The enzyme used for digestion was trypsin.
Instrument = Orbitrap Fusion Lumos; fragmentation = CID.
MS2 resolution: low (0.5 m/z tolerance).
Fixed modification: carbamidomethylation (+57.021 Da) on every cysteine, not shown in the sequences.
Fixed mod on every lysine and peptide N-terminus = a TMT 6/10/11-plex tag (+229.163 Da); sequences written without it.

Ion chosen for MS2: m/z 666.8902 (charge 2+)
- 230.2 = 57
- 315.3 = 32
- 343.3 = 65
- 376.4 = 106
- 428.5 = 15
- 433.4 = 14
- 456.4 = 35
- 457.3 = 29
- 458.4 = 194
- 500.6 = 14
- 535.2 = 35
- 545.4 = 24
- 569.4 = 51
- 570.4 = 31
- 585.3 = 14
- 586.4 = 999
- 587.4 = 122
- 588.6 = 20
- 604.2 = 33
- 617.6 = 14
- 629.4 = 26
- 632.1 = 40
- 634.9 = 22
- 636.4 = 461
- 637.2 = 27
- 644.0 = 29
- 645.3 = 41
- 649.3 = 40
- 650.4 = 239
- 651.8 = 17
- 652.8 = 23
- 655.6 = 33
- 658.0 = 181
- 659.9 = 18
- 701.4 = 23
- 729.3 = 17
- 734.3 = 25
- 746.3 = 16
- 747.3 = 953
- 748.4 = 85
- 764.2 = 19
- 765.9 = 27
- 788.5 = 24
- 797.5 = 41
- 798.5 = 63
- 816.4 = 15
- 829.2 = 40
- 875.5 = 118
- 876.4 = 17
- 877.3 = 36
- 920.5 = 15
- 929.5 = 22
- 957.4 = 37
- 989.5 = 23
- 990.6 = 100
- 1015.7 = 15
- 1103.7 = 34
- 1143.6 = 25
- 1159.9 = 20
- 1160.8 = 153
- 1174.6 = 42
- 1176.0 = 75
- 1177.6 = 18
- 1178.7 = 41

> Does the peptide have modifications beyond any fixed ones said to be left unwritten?
None to report.

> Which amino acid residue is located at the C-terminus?
Lysine, symbol K.

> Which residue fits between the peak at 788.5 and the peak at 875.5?
A gap of 87.0 fits serine (S), residue mass 87.0.

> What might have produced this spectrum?
LDSSDPLK
Estimated confidence: very strong, 99%

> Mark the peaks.
m/z 586.4: y3
m/z 747.3: b5
m/z 458.4: b2
m/z 658.0: p-H2O^2
m/z 587.4: y3+i
m/z 875.5: y6
m/z 376.4: y1
m/z 990.6: y7
m/z 748.4: b5+i
m/z 343.3: b1
m/z 569.4: y3-NH3
m/z 957.4: b7
m/z 315.3: a1
m/z 788.5: y5
m/z 545.4: b3
m/z 701.4: y4
m/z 929.5: a7
m/z 876.4: y6+i

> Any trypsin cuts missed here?
No, none.

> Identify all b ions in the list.
b1, b2, b3, b5 and b7.